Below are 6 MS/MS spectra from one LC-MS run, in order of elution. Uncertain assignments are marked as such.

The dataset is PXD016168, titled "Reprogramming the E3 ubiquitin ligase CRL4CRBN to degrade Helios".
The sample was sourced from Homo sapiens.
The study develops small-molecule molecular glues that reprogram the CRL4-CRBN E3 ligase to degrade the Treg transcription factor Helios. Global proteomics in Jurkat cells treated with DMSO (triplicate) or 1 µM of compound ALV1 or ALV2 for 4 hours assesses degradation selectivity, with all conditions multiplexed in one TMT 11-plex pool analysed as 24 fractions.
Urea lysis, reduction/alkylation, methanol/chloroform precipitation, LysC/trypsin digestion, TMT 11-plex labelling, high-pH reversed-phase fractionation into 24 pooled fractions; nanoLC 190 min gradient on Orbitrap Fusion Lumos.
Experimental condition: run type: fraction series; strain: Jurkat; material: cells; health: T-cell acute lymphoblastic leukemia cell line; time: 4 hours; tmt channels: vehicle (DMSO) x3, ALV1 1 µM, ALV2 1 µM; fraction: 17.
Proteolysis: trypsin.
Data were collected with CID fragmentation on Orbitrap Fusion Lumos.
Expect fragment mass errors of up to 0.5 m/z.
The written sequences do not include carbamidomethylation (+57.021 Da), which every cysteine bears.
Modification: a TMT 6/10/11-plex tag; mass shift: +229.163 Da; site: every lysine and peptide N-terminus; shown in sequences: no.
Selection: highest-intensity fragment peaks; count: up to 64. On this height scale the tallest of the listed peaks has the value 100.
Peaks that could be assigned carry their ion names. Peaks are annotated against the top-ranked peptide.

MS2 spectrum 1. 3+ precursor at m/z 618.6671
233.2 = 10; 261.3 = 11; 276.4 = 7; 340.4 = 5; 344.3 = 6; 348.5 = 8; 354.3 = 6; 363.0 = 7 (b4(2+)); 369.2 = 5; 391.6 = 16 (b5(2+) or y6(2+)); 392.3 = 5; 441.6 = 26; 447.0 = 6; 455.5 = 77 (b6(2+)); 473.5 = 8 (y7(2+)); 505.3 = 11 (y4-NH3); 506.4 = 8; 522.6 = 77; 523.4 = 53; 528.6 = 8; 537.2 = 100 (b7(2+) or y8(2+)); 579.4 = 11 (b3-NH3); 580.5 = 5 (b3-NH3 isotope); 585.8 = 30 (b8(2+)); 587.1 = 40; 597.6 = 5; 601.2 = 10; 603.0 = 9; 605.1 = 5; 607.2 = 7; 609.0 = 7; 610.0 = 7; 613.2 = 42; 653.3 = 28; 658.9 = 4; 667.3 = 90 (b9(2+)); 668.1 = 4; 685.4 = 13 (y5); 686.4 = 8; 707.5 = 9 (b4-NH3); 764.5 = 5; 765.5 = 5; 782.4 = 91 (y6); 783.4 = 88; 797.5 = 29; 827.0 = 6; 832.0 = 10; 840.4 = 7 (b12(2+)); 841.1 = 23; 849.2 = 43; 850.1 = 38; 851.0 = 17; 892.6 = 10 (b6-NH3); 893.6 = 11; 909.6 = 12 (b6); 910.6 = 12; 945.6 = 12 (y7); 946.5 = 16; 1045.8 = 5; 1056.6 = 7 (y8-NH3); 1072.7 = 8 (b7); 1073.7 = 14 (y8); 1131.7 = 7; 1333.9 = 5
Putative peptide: RPIQGQYPYPYSR
Estimated probability: 99%
Modified residues: only the fixed ones
Molecular formula: C83[13C]4H129N22[15N]O22
Mass error: +0.4 ppm
Order not shown by the fragments: R1-Q4, P10-S12

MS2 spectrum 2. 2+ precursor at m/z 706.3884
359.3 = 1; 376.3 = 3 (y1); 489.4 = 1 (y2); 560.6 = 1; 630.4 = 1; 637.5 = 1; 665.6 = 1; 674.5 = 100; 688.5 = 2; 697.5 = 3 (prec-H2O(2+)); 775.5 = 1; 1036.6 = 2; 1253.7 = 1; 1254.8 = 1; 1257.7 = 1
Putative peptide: EMM[Oxidation]SQALK
Estimated probability: 50%
Competing matches: EM[Oxidation]MSQALK (prob. 40%)

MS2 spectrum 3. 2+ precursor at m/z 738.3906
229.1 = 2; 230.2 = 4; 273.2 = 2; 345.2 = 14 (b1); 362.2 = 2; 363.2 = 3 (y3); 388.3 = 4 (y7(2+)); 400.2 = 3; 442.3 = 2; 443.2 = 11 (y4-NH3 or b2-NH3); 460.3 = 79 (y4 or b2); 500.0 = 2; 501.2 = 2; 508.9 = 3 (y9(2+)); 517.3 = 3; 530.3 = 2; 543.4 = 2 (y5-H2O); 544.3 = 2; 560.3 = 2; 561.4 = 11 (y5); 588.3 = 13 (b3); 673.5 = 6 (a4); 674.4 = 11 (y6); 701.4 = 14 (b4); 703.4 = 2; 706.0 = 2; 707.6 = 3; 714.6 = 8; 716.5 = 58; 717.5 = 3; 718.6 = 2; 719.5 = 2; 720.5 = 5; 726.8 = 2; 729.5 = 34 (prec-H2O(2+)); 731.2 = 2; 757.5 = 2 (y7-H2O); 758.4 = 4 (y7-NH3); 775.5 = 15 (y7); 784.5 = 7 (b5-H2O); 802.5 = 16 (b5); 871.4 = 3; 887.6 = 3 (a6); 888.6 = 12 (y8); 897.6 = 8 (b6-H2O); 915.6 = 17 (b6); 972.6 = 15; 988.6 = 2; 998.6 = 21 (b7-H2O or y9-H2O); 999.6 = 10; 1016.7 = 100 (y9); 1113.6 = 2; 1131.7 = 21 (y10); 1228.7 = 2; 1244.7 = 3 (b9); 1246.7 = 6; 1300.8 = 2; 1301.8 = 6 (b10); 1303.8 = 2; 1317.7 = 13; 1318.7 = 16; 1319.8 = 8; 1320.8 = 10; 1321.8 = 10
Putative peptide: DDQLTLTPMGR
Estimated probability: 99%
Modified residues: only the fixed ones
Molecular formula: C59[13C]4H107N16[15N]O21S
Mass error: +0.9 ppm
Order not shown by the fragments: T7-P8

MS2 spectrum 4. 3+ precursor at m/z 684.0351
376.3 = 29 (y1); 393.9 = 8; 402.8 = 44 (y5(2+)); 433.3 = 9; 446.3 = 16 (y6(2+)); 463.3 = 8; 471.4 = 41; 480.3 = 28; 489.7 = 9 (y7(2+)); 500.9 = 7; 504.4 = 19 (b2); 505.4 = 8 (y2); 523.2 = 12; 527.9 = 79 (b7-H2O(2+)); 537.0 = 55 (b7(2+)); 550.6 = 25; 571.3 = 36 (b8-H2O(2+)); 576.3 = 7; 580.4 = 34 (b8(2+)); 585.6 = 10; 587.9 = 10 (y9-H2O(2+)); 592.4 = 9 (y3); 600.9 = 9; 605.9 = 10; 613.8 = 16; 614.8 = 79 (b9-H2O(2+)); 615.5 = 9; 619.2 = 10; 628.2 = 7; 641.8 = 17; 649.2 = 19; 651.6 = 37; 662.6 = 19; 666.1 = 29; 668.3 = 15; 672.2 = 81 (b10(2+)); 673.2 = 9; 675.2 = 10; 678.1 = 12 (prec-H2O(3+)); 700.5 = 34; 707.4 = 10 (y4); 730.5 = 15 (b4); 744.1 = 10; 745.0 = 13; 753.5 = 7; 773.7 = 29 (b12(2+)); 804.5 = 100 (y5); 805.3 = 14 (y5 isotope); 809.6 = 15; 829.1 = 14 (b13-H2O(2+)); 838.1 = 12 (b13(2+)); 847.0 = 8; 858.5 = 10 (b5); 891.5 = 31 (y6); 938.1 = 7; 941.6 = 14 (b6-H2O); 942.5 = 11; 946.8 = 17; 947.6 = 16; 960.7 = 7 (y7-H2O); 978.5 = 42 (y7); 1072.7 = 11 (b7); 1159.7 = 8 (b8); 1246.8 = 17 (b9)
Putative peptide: NCILQTLSSPDSEK
Estimated probability: 99%
Modified residues: only the fixed ones
Molecular formula: C81[13C]8H150N20[15N]2O30S
Mass error: +0.8 ppm
Order not shown by the fragments: N1-C2, T6-L7

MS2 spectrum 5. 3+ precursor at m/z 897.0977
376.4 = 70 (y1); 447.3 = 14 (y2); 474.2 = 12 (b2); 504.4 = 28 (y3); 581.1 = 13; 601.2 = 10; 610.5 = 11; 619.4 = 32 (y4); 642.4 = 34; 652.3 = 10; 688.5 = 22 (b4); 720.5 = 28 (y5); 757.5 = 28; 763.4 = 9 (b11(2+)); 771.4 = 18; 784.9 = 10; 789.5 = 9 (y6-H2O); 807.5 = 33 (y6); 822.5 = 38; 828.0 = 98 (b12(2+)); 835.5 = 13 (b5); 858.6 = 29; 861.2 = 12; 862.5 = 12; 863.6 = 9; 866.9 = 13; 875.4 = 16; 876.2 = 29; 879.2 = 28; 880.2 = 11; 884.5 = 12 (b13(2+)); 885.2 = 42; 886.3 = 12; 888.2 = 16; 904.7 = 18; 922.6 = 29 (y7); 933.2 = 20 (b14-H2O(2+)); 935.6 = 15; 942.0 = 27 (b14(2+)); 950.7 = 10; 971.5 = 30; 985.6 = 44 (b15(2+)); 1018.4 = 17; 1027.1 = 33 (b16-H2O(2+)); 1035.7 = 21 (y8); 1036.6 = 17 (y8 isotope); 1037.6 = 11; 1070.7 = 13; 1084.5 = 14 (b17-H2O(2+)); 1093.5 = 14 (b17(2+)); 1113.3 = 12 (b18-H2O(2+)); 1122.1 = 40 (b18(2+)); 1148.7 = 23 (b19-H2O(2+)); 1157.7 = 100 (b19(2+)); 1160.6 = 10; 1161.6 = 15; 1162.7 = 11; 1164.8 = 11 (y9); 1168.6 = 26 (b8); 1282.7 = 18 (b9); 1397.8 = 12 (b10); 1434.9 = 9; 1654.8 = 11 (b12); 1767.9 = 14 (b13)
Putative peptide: LMTIM[Oxidation]DSMNDQELDSTDGAK
Estimated probability: 90%
Competing matches: LM[Oxidation]TIMDSMNDQELDSTDGAK (prob. 10%)
Modified residues: oxidation on M5
Molecular formula: C104[13C]8H187N25[15N]2O42S3
Mass error: +0.5 ppm
Order not shown by the fragments: L1-M2, T3-I4, D6-M8

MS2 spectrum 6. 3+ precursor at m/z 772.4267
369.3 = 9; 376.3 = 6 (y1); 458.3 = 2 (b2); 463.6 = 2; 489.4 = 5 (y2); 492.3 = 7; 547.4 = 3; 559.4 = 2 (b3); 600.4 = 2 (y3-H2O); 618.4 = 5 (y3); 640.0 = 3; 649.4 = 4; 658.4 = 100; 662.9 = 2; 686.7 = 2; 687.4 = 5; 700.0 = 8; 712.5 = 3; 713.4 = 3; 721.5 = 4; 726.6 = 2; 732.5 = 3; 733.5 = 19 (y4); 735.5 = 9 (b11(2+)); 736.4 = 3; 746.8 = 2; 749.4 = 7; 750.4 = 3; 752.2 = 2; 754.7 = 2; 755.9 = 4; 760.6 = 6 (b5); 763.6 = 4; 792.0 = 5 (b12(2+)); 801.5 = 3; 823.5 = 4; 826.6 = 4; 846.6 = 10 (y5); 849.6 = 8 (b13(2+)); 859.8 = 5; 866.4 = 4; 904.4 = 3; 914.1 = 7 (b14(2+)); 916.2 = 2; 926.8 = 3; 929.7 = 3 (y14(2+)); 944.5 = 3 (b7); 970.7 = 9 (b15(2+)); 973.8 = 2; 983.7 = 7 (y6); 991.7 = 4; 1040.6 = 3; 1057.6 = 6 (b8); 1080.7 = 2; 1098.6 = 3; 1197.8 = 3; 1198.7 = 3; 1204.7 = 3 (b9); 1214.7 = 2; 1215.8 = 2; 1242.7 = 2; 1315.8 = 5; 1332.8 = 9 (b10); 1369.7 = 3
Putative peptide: LDTNSPSIFQHLDELK
Estimated probability: 99%
Modified residues: only the fixed ones
Molecular formula: C98[13C]8H169N23[15N]2O32
Mass error: +0.4 ppm
Order not shown by the fragments: L1-D2, N4-S5, P6-S7